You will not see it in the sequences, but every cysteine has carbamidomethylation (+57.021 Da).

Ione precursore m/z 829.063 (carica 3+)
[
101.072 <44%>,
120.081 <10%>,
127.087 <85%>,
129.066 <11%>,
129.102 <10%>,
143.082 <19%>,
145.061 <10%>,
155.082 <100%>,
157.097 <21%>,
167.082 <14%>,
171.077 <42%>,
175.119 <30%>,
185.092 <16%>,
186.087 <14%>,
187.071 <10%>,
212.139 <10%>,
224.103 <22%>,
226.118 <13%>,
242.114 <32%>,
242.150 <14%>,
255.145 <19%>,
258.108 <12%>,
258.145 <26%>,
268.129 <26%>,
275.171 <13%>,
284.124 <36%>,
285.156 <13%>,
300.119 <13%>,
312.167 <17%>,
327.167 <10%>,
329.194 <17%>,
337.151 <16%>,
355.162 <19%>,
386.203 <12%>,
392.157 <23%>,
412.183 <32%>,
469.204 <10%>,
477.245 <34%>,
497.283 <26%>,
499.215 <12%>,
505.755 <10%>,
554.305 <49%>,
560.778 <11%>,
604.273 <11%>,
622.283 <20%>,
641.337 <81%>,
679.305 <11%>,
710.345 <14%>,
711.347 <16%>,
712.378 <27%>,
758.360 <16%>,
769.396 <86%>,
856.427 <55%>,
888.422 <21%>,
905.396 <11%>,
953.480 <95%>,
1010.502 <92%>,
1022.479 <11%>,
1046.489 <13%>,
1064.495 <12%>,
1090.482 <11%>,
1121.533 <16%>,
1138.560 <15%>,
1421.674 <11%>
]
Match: GAGPSGPQGPSGAPGPKGNSGEPGAPGN(deam)K (0.30)
Neutral mass: 2484.167 Da
Interpreted peaks: 101.07 a2, 129.07 b2, 129.10 y1-H2O, 186.09 b3, 641.34 y7

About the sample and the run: Digested with trypsin. The mass spectrometer used for acquisition was Q Exactive.